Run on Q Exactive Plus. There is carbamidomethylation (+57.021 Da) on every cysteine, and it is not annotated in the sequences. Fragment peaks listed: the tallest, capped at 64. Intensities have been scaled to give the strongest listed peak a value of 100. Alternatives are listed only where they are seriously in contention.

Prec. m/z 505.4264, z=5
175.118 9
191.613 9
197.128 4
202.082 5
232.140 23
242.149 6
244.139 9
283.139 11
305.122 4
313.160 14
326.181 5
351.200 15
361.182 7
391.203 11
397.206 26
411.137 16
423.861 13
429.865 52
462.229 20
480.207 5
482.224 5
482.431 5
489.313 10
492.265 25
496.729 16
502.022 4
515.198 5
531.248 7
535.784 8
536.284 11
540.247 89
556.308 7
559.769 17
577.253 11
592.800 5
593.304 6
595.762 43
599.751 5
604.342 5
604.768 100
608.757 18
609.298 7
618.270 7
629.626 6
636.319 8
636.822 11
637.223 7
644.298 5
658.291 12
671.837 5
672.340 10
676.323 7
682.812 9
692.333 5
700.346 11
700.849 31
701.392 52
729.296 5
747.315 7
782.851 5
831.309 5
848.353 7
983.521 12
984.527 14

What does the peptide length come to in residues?
22 amino acid residues.

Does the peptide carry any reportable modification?
Yes, it carries phosphorylation on S3.

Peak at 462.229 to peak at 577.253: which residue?
Measured gap 115.024 versus residue mass 115.027: a match to aspartate (D).

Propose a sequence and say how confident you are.
SRS(ph)PEGHKAEGVESCRVDTEGR (prob. 0.95)

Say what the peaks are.
175.118 -> y1; 232.140 -> y2; 361.182 -> y3; 462.229 -> y4; 577.253 -> y5; 676.323 -> y6; 496.729 -> y8++; 540.247 -> y9++; 604.768 -> y10++; 682.812 -> y12++; 782.851 -> y14++; 629.626 -> y17+++; 244.139 -> b2; 411.137 -> b3; 831.309 -> b7; 480.207 -> b8++; 608.757 -> b11++; 658.291 -> b12++; 595.762 -> y10-H2O++; 313.160 -> b3-H3PO4; 559.769 -> b11-H3PO4++; 599.751 -> b11-H2O++; 609.298 -> b12-H3PO4++; 502.022 -> p-NH3^5

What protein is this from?
Sal-like protein 4 (Sall4, Q8BX22), residues 809 to 830.

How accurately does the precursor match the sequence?
theoretical_mz=505.4267; error=-0.5 ppm.